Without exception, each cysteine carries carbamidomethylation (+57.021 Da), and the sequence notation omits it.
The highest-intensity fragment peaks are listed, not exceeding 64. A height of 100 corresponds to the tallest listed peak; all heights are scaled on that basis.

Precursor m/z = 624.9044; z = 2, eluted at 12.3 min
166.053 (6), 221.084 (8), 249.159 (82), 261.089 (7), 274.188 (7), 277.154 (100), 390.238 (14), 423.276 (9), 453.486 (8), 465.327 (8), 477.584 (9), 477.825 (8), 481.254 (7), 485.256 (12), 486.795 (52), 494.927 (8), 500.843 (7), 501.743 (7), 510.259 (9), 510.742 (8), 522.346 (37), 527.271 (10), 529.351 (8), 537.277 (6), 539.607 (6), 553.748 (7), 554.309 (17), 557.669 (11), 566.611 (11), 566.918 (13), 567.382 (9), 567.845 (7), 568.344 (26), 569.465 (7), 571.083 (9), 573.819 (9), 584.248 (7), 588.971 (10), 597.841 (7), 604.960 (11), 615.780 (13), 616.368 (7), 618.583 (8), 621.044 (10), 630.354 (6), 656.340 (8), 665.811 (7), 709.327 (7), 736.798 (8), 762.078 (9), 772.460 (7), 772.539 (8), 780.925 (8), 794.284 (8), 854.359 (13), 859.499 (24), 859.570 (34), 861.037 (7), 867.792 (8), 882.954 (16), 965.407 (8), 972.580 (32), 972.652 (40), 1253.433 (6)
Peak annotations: -
Best hit: not identified

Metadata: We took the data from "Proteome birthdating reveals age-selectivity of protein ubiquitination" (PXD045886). Sample source (organism): Homo sapiens. Conditions of this sample: treatment: vehicle (DMSO). Proteins were digested with trypsin. Which instrument and fragmentation? Orbitrap Fusion Lumos and HCD.